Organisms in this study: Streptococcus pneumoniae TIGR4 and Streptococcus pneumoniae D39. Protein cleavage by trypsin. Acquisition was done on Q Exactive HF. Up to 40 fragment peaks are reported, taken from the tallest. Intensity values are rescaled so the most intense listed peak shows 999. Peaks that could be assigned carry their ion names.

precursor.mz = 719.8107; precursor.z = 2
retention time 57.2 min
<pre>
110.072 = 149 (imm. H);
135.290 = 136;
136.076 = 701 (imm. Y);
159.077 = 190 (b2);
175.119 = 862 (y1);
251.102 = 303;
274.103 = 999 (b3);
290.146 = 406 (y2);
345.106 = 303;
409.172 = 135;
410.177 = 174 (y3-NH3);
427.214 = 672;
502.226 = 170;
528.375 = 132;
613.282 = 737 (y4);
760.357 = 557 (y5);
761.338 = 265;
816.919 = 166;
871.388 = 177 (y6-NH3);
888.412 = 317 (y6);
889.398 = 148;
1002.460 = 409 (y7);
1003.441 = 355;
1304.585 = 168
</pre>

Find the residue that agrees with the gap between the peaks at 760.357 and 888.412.
They sit 128.055 apart, and that matches glutamine (Q) (residue mass 128.059).

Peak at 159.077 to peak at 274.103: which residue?
Subtraction gives 115.026, which matches the residue mass of aspartate (D) (115.027).

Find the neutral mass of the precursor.
1437.607 Da [(m/z − 1.00728) × 2].

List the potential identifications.
TGDYNQFWHDR
Probability correct: 0.99
Competing matches: none

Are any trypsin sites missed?
Missed sites: 0.